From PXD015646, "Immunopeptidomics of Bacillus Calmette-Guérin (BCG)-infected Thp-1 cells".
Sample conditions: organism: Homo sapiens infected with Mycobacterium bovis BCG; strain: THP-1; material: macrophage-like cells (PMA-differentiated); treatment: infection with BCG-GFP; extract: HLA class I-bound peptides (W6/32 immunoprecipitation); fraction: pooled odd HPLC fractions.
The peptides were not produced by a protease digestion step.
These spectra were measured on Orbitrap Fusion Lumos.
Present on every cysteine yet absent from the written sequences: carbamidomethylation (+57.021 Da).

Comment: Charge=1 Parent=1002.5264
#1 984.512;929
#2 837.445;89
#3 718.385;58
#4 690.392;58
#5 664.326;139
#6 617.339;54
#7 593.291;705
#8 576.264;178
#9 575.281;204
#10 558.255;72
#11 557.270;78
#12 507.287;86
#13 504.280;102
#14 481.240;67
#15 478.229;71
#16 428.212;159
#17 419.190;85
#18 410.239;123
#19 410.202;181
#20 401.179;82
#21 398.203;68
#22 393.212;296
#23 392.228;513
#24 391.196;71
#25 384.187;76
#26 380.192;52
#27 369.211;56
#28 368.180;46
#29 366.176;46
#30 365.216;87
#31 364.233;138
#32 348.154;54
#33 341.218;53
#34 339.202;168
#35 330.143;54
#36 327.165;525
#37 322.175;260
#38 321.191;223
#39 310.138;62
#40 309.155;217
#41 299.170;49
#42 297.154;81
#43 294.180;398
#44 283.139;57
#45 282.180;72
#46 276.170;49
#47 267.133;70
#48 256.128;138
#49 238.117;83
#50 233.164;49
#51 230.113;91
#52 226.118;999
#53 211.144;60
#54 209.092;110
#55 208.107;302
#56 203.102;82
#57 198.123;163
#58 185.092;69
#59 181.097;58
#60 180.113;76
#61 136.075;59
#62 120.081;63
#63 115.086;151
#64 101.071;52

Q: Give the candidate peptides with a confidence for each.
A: QPIAPQTTF (99%)

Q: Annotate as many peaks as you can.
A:
- a1, 101.07
- Imm-F, 120.08
- internal-TT-H2O, 185.09
- a2, 198.12
- internal-TT, 203.10
- internal-PI, 211.14
- b2, 226.12
- internal-QT, 230.11
- y2, 267.13
- internal-PIA, 282.18
- internal-APQ, 297.15
- internal-PQT-H2O, 309.16
- internal-PQT, 327.17
- b3, 339.20
- y3, 368.18
- b4-H2O, 392.23
- b4-NH3, 393.21
- internal-APQT, 398.20
- b4, 410.24
- internal-PQTT, 428.21
- y4-H2O, 478.23
- b5, 507.29
- y5-H2O, 575.28
- y5-NH3, 576.26
- y5, 593.29
- b6-H2O, 617.34
- y6, 664.33
- b7-H2O, 718.39
- b8, 837.45
- p-H2O, 984.51

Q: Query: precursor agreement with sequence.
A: theoretical_mz=1002.5255; error=+0.9 ppm.

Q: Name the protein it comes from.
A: Cell division cycle and apoptosis regulator protein 1 (CCAR1, Q8IX12, Homo sapiens), residues 228 to 236.

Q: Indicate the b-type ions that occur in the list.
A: b2, b3, b4, b5 and b8.